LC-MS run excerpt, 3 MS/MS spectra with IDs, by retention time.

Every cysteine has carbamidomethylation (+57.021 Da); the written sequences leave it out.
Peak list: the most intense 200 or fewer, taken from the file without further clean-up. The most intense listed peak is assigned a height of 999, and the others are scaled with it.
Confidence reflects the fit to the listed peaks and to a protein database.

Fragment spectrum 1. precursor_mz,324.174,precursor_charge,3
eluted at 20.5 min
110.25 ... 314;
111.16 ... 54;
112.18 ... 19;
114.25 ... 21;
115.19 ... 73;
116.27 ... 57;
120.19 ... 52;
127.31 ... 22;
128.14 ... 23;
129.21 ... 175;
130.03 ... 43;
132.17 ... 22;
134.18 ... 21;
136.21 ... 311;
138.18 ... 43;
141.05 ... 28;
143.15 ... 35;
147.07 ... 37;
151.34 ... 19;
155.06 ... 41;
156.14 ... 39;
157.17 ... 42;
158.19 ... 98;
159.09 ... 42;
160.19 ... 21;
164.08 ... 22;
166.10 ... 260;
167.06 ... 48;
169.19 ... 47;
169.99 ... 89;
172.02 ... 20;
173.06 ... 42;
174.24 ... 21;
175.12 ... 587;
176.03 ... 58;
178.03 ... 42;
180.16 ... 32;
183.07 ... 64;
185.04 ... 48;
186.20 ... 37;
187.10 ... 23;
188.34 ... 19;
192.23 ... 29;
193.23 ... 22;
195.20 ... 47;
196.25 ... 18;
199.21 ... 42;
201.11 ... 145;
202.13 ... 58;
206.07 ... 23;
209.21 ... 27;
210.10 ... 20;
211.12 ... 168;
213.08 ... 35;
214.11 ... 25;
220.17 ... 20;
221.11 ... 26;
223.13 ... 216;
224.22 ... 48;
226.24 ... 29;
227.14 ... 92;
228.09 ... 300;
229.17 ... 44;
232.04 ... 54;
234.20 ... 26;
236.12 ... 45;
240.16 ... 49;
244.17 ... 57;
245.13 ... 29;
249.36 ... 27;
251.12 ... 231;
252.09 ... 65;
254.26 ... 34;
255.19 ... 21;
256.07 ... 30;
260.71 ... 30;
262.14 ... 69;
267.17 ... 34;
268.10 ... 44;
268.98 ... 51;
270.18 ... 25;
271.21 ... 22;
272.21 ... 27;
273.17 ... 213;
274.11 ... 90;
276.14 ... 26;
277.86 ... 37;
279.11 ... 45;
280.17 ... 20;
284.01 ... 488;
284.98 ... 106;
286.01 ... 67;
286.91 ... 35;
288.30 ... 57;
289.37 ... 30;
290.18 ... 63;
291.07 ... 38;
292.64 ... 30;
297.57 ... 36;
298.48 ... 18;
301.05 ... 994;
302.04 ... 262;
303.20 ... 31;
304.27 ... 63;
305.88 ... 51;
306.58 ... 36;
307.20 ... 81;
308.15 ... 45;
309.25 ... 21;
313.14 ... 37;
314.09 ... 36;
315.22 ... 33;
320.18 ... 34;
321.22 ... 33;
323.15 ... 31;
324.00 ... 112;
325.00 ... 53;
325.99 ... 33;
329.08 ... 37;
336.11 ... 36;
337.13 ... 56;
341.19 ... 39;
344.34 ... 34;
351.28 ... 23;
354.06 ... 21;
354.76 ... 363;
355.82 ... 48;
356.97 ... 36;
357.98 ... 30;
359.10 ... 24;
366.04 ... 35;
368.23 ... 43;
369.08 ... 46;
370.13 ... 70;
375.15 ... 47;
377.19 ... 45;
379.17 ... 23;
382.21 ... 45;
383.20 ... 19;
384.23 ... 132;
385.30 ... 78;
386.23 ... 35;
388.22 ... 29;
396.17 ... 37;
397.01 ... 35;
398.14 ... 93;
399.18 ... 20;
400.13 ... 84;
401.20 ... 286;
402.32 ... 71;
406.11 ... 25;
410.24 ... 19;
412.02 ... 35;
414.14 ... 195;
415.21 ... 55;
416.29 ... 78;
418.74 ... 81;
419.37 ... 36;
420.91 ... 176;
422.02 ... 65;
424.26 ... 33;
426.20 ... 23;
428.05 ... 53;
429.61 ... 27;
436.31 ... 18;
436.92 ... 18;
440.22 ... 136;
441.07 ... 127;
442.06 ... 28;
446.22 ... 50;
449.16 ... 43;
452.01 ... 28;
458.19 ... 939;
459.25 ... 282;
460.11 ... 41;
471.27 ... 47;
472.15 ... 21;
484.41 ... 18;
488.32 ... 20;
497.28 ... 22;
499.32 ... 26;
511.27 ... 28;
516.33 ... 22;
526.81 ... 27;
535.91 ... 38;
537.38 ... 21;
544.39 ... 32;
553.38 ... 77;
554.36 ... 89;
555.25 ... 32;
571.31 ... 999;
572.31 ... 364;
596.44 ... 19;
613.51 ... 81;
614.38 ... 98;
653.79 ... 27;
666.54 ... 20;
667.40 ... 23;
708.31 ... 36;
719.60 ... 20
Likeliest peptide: VYHLGPER
Confidence: very strong
Not ruled out: -
Explained peaks: 571.31 = y5 | 458.19 = y4 | 175.12 = y1 | 572.31 = y5 iso1 | 354.76 = y6++ | 110.25 = imm H | 136.21 = imm Y | 401.20 = y3 | 459.25 = y4 iso1 | 384.23 = y3-NH3 | 400.13 = b3 | 402.32 = y3 iso1

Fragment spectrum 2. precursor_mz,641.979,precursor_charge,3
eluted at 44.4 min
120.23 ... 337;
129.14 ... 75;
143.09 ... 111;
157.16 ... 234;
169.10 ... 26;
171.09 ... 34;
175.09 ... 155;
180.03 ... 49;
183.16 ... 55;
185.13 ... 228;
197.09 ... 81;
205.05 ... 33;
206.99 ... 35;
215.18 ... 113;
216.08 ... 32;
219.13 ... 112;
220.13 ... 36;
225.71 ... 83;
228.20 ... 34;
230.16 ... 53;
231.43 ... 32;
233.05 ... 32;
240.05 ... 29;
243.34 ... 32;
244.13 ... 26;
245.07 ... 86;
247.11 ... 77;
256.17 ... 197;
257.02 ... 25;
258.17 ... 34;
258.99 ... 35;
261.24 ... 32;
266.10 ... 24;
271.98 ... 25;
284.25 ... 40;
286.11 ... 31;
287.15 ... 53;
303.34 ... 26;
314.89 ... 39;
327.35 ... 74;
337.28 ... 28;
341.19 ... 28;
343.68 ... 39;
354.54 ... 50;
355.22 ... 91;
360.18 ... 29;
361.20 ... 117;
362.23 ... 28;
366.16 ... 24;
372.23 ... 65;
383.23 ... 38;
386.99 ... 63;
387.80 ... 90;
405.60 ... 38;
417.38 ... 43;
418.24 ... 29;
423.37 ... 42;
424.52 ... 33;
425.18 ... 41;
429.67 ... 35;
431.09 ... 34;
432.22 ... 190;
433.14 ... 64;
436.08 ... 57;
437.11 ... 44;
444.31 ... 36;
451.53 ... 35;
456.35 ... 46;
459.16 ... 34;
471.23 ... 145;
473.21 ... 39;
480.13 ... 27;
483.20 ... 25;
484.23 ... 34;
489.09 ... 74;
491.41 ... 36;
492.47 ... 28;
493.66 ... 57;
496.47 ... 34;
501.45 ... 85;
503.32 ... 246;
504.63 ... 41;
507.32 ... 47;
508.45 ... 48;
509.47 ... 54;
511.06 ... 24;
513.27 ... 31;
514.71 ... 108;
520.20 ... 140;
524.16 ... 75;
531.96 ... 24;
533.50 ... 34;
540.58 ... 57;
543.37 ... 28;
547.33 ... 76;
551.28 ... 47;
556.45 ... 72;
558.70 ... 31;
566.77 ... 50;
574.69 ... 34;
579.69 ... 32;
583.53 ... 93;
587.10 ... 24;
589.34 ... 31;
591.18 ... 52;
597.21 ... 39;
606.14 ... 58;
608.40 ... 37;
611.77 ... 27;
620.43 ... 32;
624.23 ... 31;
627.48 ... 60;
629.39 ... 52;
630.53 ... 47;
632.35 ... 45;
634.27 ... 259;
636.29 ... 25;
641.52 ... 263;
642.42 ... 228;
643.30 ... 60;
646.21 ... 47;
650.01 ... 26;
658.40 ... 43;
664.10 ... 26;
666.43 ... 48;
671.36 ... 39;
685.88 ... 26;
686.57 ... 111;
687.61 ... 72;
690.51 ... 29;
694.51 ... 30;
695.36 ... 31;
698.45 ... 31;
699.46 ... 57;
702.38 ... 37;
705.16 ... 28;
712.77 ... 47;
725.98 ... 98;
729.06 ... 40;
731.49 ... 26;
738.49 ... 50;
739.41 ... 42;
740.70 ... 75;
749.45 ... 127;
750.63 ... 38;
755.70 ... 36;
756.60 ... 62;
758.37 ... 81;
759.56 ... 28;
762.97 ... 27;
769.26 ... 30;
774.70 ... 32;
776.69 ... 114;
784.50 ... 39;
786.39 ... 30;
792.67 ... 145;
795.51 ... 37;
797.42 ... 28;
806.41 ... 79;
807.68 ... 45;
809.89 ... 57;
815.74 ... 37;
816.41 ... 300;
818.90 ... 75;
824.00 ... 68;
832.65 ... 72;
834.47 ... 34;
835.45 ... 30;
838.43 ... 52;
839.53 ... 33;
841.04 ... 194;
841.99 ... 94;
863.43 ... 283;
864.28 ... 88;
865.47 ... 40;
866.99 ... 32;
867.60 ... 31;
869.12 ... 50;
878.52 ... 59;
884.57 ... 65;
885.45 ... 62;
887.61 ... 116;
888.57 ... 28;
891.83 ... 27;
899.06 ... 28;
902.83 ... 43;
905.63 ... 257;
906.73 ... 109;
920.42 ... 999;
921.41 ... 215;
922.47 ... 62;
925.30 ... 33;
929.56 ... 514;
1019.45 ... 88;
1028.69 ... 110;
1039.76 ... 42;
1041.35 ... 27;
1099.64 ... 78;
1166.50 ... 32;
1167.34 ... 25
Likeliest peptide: EKQSTAIFVGGGDMAAGER
Confidence: very strong
Not ruled out: -
Explained peaks: 920.42 = y10 | 120.23 = imm F | 863.43 = y9 | 634.27 = y6 | 905.63 = b8 | 503.32 = y5 | 157.16 = y1-H2O | 921.41 = y10 iso1 | 432.22 = y4 | 175.09 = y1 | 749.45 = y7 | 361.20 = y3 | 906.73 = b8 iso1 | 864.28 = y9 iso1 | 1019.45 = y11 | 501.45 = y11-H2O++ | 758.37 = b7 | 806.41 = y8 | 433.14 = y4 iso1 | 750.63 = y7 iso1 | 258.17 = b2 | 362.23 = y3 iso1 | 759.56 = b7 iso1

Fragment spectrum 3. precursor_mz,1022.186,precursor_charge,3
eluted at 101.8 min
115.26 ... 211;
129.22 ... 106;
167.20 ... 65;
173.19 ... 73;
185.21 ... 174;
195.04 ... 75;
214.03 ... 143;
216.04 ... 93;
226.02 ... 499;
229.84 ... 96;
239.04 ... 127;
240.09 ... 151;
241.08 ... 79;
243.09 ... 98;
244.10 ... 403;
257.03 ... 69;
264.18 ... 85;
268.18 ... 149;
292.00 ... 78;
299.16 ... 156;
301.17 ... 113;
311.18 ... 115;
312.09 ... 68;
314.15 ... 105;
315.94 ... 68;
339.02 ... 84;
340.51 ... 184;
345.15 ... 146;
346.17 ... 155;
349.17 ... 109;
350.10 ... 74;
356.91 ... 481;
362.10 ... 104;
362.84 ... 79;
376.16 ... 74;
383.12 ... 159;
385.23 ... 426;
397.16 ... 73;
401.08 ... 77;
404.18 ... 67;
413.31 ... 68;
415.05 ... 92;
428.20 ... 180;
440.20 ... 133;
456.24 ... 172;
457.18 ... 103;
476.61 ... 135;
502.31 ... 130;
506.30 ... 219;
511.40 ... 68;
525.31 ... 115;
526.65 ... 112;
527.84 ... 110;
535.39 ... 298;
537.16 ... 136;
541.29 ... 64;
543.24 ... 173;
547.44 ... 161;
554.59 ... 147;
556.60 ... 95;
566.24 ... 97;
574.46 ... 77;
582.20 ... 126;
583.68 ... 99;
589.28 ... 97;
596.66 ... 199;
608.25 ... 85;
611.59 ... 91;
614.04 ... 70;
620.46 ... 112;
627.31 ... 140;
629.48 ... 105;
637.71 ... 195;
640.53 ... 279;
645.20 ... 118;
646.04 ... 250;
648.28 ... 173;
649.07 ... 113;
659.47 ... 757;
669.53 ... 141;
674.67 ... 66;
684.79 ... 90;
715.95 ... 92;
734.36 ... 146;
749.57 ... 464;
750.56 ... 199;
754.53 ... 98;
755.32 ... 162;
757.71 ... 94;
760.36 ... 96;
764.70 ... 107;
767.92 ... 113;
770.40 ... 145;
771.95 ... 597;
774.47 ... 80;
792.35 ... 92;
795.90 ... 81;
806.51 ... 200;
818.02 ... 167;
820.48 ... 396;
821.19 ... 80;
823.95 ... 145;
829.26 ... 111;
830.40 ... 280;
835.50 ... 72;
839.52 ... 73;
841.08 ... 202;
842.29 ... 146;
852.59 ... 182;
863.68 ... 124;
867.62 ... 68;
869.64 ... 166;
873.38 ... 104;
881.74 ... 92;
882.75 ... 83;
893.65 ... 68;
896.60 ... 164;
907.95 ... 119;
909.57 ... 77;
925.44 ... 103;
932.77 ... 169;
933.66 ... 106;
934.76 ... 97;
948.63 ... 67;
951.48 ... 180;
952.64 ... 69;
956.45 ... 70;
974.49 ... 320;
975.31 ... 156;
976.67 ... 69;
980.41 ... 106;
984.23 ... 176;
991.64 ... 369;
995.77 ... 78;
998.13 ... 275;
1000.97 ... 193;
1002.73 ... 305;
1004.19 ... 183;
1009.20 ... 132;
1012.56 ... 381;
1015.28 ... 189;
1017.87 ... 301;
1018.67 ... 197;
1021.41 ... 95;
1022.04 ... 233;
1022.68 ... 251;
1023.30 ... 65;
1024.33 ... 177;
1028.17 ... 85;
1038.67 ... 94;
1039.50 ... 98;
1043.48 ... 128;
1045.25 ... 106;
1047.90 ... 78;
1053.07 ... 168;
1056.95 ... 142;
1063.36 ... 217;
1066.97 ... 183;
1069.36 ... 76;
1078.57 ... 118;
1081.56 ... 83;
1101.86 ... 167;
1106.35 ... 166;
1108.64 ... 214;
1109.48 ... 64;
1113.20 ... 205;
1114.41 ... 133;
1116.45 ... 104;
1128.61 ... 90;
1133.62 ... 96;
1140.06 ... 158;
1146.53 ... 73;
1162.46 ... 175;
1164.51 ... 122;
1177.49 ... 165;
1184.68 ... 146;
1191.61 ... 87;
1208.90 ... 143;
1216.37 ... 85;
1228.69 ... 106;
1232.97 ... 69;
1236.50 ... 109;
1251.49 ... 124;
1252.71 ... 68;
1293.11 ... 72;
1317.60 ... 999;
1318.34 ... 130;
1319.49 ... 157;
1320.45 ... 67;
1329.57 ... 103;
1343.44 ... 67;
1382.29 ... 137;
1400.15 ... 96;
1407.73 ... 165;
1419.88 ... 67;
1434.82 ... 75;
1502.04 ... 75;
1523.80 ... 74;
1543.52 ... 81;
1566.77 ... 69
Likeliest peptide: GWLAGGLDPAAVTVVDPQPSAEIATLCAER
Confidence: strong
Not ruled out: -
Explained peaks: 1317.60 = y12 | 659.47 = y12++ | 771.95 = y14++ | 226.02 = b2-H2O | 749.57 = y6 | 244.10 = b2 | 820.48 = y7 | 991.64 = b11-H2O | 535.39 = y4 | 1108.64 = b12 | 750.56 = y6 iso1 | 428.20 = b4 | 648.28 = y5 | 1407.73 = b15 | 1319.49 = y26++ | 770.40 = b8 | 1133.62 = y10 | 839.52 = a9 | 867.62 = b9 | 1109.48 = b12 iso1

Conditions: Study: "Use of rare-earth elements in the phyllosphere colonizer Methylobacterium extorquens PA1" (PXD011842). Organism of origin: Methylorubrum extorquens PA1. Sample details: strain: PA1; material: bacterial cells. The peptides result from digestion with trypsin. Instrument: Orbitrap Fusion, HCD. Low-resolution MS/MS; allow 0.5 m/z on fragment masses.